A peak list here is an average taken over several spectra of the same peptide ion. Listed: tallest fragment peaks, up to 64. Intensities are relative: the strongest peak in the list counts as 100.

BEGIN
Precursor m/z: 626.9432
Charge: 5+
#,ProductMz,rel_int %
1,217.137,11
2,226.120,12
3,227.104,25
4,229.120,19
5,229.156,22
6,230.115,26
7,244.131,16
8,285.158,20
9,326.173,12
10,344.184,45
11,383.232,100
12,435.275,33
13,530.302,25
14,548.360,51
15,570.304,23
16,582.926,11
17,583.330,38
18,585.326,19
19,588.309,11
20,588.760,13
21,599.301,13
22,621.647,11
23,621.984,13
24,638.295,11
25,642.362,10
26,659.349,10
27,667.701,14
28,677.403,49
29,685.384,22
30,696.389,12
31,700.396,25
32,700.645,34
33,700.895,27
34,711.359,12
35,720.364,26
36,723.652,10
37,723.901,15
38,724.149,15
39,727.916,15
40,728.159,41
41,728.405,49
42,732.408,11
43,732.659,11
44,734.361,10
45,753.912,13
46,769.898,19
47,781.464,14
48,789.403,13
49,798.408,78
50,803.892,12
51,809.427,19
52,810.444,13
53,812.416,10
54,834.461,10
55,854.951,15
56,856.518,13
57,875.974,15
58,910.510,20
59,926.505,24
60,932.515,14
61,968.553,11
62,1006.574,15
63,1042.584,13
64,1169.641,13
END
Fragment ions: y3 +FLR = 435.28, y4 +I = 548.36, y5 +E = 677.40, y8 +SNK = 1006.57, y9 +Y = 1169.64, y9^2 = 585.33, y11^2 +SL = 685.38, y12^2 +H = 753.91, y13^2 +I = 810.44, y14^2 +M = 875.97, y15^2 +L = 932.52, y16^3 +H = 667.70
Hits:
- GFQSEVKQLLHLMIHSLYSNKEIFLR: high, 90%
Mods: none | Backbone bonds with an ion: 11 of 25 | Species: Escherichia coli

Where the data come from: Organism: Escherichia coli. Peptides were fragmented with HCD.